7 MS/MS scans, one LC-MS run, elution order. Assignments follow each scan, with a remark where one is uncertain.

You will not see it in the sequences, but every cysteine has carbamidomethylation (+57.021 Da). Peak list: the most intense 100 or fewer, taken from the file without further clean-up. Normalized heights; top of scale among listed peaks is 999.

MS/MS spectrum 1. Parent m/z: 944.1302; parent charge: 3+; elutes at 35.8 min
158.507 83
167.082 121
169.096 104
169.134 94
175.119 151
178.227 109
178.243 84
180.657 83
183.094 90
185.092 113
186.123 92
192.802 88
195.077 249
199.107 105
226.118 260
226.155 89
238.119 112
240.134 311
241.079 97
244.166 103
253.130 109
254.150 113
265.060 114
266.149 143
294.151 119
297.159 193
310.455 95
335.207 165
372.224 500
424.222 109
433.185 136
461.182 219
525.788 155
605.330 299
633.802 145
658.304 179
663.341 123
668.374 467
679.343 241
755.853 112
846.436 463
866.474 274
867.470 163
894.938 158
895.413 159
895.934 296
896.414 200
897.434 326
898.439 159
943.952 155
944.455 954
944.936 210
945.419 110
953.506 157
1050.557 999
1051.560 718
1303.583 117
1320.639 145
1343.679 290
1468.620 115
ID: AAEEKEPAAPASPAPS[+79.9663]PVPSPTPAQPQK - medium; AAEEKEPAAPAS[+79.9663]PAPSPVPSPTPAQPQK - very low
Matched peaks under the best match:
ion	m/z
y3	372.224
y6	668.374
y8	866.474
y9	953.506
y10	1050.557
y10++	525.788
b6	658.304
b9	897.434
b14	1320.639
int(PAA)	240.134
int(PAP)	266.149
int(PAQ)	297.159
int(PASPA)	424.222
int(PS[+79.9663]PV)	461.182
y8 isotope	867.470
b9 isotope	898.439
y10 isotope	1051.560

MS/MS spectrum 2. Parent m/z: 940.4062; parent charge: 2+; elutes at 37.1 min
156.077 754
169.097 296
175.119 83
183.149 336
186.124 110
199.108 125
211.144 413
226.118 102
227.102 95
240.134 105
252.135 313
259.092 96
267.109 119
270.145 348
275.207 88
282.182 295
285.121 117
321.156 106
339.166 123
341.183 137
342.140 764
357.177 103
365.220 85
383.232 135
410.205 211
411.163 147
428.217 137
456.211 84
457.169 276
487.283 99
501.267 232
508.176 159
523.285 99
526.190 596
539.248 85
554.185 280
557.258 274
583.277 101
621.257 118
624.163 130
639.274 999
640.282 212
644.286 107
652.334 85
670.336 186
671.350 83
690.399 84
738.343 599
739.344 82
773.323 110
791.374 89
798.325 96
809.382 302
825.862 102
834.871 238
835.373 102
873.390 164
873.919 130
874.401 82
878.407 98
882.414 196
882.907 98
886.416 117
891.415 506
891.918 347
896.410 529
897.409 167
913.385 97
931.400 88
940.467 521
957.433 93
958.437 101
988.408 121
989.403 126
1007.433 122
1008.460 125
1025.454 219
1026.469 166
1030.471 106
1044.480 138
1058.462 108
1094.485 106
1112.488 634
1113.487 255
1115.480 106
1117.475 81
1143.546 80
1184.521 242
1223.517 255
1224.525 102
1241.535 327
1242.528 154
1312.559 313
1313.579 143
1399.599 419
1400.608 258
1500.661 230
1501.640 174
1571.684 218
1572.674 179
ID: LPATSAESESAVIS[+79.9663]DGEH - high
Modifications: phosphorylation on S14
Elemental formula: C74H119N20O35P
Theoretical neutral mass: 1878.7884 Da
Precursor error: +5.0 ppm
Bonds covered: 12 of 17
Order not fixed by the main ion series: L1-P2, S5-E7, S8-E9, S10-A11
Matched peaks:
ion	m/z
y1	156.077
y2	285.121
y3	342.140
y4	457.169
y5	624.163
b2	211.144
b3	282.182
b4	383.232
b7	670.336
b9	886.416
b11	1044.480
b12	1143.546
y2-H2O	267.109
y5-H3PO4	526.190
y6-H3PO4	639.274
y7-H3PO4	738.343
y8-H3PO4	809.382
y9-H3PO4	896.410
y10-H3PO4	1025.454
y11-H3PO4	1112.488
y12-H3PO4	1241.535
y12-H3PO4++	621.257
y13-H3PO4	1312.559
y14-H3PO4	1399.599
y15-H3PO4	1500.661
y16-H3PO4	1571.684
y17-H3PO4++	834.871
b4-H2O	365.220
b6-H2O	523.285
b7-H2O	652.334
a2	183.149
precursor-H3PO4++	891.415
precursor-H2O++	931.400
int(PA)	169.097
int(PAT-H2O)	252.135
int(PAT)	270.145
int(PATS)	357.177
int(PATSAE)	557.258
y6-H3PO4 isotope	640.282
y7-H3PO4 isotope	739.344
y17-H3PO4++ isotope	835.373
precursor-H3PO4++ isotope	891.918
y9-H3PO4 isotope	897.409
y11-H3PO4 isotope	1113.487
y12-H3PO4 isotope	1242.528
y14-H3PO4 isotope	1400.608
y16-H3PO4 isotope	1572.674

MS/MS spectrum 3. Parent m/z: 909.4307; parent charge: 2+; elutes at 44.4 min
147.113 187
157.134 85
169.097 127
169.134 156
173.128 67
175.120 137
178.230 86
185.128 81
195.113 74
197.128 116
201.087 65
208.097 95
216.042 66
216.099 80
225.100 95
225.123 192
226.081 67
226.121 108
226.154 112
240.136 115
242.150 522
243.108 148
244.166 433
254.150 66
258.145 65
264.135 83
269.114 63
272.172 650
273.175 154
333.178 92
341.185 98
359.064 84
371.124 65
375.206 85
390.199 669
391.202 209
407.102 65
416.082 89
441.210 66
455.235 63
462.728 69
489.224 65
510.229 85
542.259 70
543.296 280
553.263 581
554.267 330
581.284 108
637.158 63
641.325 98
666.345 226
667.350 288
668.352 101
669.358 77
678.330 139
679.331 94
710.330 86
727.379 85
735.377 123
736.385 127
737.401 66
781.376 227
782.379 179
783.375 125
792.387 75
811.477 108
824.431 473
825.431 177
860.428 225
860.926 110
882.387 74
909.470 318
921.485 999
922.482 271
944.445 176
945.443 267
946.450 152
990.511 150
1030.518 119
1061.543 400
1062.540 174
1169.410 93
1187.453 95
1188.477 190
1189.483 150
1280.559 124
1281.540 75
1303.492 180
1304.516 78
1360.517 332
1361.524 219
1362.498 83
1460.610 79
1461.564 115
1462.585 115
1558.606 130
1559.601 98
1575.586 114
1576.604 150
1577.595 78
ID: ALSSGGSVAS[+79.9663]PPPSPAMPK - high
Modifications: phosphorylation on S10
Elemental formula: C75H125N20O28PS
Theoretical neutral mass: 1816.8431 Da
Precursor error: +2.1 ppm
Bonds covered: 8 of 18
Order not fixed by the main ion series: A1-L2, S3-S10, P13-S14, P15-A16
Matched peaks:
ion	m/z
y1	147.113
y2	244.166
y3	375.206
y5	543.296
y7	727.379
y8	824.431
y9	921.485
b2	185.128
y2-H2O	226.154
y10-H3PO4	990.511
y11-H3PO4	1061.543
b3-H2O	254.150
b4-H2O	341.185
b7-H2O	542.259
b8-H2O	641.325
a2	157.134
int(SVA-H2O)	240.136
int(SVA)	258.145
y8 isotope	825.431
y9 isotope	922.482
y11-H3PO4 isotope	1062.540

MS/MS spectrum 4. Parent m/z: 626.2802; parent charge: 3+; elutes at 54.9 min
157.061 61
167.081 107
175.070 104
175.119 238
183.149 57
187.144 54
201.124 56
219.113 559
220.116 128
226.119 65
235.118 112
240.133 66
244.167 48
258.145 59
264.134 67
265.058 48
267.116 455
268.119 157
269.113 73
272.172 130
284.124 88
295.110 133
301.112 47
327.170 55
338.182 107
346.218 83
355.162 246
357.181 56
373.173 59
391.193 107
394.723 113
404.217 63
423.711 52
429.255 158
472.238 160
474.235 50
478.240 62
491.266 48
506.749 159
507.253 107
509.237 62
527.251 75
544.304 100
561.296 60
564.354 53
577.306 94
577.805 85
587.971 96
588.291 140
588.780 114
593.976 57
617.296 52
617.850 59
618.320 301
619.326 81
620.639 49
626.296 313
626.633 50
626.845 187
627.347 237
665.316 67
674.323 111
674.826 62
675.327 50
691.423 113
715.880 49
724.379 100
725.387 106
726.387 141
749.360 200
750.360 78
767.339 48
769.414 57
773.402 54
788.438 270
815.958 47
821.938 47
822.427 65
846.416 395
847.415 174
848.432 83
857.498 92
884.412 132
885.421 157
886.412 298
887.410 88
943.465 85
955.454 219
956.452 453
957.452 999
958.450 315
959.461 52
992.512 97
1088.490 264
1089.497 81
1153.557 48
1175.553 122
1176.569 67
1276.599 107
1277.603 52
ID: SSSGLATYS[+79.9663]PPMGAVSER - high
Modifications: phosphorylation on S9
Elemental formula: C75H122N21O31PS
Theoretical neutral mass: 1875.8074 Da
Precursor error: +6.1 ppm
Bonds covered: 8 of 17
Order not fixed by the main ion series: S3-S9, A14-V15, S16-E17
Matched peaks:
ion	m/z
y1	175.119
y3	391.193
y5	561.296
y6	618.320
y7	749.360
y8	846.416
y8++	423.711
y9	943.465
y9++	472.238
b2	175.070
y10-H3PO4++	506.749
y11-H3PO4	1175.553
y12-H3PO4	1276.599
y13-H3PO4++	674.323
b2-H2O	157.061
b4-H2O	301.112
int(SGL-H2O)	240.133
int(SGL)	258.145
y10-H3PO4++ isotope	507.253
y6 isotope	619.326
y13-H3PO4++ isotope	674.826
y13-H3PO4++ 2nd isotope	675.327
y7 isotope	750.360
y8 isotope	847.415
y12-H3PO4 isotope	1277.603

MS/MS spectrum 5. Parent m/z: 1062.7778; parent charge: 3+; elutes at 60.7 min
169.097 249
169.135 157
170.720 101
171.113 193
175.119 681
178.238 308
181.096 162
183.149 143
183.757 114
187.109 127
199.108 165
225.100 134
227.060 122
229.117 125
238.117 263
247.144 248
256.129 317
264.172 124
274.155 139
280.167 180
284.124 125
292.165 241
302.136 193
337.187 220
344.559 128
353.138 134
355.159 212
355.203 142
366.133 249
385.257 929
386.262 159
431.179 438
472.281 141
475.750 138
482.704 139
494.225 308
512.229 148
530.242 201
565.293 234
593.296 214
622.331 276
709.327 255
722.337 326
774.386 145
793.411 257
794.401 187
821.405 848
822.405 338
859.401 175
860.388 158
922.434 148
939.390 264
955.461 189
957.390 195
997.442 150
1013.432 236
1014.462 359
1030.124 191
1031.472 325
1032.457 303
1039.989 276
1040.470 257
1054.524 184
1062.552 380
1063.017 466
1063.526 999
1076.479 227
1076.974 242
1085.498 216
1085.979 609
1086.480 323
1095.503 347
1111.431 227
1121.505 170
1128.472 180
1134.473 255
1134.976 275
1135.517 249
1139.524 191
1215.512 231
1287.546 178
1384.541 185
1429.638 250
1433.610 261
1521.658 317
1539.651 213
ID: KYSDVEVPASVTGHSFAS[+79.9663]DGDSGTCS[+79.9663]PLR - very low; KYSDVEVPASVTGHSFAS[+79.9663]DGDS[+79.9663]GTCSPLR - very low; KYSDVEVPASVTGHSFAS[+79.9663]DGDSGT[+79.9663]CSPLR - very low; KYSDVEVPASVTGHS[+79.9663]FASDGDSGTCS[+79.9663]PLR - very low
Matched peaks under the best match:
ion	m/z
y1	175.119
y3	385.257
y8	957.390
b2	292.165
b4	494.225
b5	593.296
b6	722.337
b7	821.405
y10-H2O	1111.431
y22-H3PO4++	1134.473
b2-H2O	274.155
b3-H2O++	181.096
a2	264.172
a7	793.411
precursor-H3PO4+++	1030.124
int(PAS-H2O)	238.117
int(PAS)	256.129
int(SDV-H2O)	284.124
int(SDV)	302.136
int(YSD)	366.133
int(SDVE)	431.179
y3 isotope	386.262
b7 isotope	822.405
y22-H3PO4++ isotope	1134.976

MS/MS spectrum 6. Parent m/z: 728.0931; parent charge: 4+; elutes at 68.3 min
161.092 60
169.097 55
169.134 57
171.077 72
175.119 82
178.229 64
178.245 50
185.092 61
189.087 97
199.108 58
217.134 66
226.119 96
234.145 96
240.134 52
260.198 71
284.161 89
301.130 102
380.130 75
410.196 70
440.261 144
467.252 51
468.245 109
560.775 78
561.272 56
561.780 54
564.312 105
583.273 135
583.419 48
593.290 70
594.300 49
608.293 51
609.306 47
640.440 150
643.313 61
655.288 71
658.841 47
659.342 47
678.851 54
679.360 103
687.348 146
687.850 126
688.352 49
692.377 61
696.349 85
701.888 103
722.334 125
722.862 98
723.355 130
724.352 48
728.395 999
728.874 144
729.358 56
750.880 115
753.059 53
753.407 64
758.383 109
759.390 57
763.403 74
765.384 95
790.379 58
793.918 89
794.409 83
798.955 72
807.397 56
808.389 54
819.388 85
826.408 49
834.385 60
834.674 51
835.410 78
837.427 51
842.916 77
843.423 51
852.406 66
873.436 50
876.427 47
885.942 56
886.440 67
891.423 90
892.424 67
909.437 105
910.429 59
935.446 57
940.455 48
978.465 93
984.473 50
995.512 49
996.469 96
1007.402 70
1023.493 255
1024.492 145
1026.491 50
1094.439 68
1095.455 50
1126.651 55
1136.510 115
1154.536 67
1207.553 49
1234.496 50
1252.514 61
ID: TSLPQHVMEPPVGAAAAGTSGSS[+79.9663]LDSFSK - medium; TSLPQHVMEPPVGAAAAGTSGS[+79.9663]SLDSFSK - very low
Matched peaks under the best match:
ion	m/z
y2	234.145
y4	468.245
y5	583.273
y6	696.349
y9	1007.402
y10	1094.439
y12	1252.514
b2	189.087
b7	763.403
b9	1023.493
b10++	560.775
b11++	609.306
b12++	658.841
b13++	687.348
b14++	722.862
b15++	758.383
b16++	793.918
y7-H3PO4	765.384
y8-H3PO4	852.406
y9-H3PO4	909.437
y10-H3PO4	996.469
y12-H3PO4	1154.536
y12-H2O	1234.496
b2-H2O	171.077
b3-H2O	284.161
b8-H2O	876.427
a2	161.092
int(PQHVM)	593.290
int(PQHVME)	722.334
b10++ isotope	561.272
b12++ isotope	659.342
b13++ isotope	687.850
b13++ 2nd isotope	688.352
b9 isotope	1024.492

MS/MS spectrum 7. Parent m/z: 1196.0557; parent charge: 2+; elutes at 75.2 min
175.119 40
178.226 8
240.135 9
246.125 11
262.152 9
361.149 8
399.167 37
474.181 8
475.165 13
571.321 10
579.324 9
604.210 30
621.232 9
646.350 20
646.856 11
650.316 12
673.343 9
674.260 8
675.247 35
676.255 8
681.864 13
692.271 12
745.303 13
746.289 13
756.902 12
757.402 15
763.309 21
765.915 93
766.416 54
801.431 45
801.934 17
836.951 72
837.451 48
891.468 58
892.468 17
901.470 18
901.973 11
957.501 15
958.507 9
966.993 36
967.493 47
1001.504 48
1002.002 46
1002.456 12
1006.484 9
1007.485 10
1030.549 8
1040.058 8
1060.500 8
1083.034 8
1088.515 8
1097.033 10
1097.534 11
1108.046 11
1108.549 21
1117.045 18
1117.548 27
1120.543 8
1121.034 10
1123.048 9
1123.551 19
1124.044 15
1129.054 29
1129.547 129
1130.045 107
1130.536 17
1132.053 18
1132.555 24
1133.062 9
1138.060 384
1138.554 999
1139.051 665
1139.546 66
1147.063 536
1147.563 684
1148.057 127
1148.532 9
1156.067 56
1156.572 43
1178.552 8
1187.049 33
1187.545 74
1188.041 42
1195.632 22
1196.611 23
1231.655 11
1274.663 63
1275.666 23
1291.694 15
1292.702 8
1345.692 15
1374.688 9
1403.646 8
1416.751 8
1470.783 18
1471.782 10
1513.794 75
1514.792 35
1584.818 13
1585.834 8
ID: QYS[+79.9663]MEAAPAAPFRPSQGFLSR - high
Modifications: phosphorylation on S3
Elemental formula: C103H156N29O33PS
Theoretical neutral mass: 2390.0879 Da
Precursor error: +3.8 ppm
Bonds covered: 11 of 20
Order not fixed by the main ion series: Q1-S3, P8-A9, P11-R13, P14-Q16, G17-L19
Matched peaks:
ion	m/z
y1	175.119
y2	262.152
y5	579.324
y8	891.468
y11	1291.694
y11++	646.350
y12++	681.864
y14++	765.915
y15++	801.431
y16++	836.951
y17++	901.470
y18++	966.993
y9-NH3	1030.549
y11-NH3	1274.663
y12-NH3	1345.692
y13-NH3	1416.751
y14-NH3	1513.794
y14-H2O++	756.902
y14-NH3++	757.402
y15-NH3	1584.818
y19-H3PO4++	1001.504
y20-H3PO4++	1083.034
b3-H3PO4	361.149
b5-H3PO4	621.232
b6-H3PO4	692.271
b7-H3PO4	763.309
precursor-H3PO4++	1147.063
precursor-H2O++	1187.049
precursor-NH3++	1187.545
int(AAP)	240.135
y11++ isotope	646.856
y14++ isotope	766.416
y15++ isotope	801.934
y16++ isotope	837.451
y8 isotope	892.468
y17++ isotope	901.973
y18++ isotope	967.493
y19-H3PO4++ isotope	1002.002
precursor-H3PO4++ isotope	1147.563
precursor-H3PO4++ 2nd isotope	1148.057
precursor-NH3++ isotope	1188.041
y11-NH3 isotope	1275.666
y11 isotope	1292.702
y14-NH3 isotope	1514.792
y15-NH3 isotope	1585.834

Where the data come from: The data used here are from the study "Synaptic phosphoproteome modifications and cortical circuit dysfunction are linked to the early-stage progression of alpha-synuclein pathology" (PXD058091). Sample from Mus musculus. Experimental condition: strain: C57; material: sensorimotor cortex homogenate; treatment: monomeric alpha-synuclein (control); time: 3 months post-injection; extract: phosphopeptide enrichment (PolyMAC). Proteins were digested with trypsin. Acquired on Orbitrap Fusion Lumos with HCD.